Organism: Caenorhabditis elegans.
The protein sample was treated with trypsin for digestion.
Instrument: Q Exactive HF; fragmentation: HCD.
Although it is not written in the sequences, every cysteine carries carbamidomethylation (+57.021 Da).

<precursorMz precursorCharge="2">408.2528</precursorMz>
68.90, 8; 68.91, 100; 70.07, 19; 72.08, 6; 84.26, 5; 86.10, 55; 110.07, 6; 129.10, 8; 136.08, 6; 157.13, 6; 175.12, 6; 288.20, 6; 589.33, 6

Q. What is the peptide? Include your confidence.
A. ILETALR (95%)

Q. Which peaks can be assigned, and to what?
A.
ion	m/z
imm. L/I	86.10
y5+	589.33
y2+	288.20
y1+	175.12

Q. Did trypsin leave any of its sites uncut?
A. Zero missed sites.

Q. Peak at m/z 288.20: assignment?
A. At m/z 288.20 the ion is y2+, which denotes the last 2 residues (LR), charge 1+.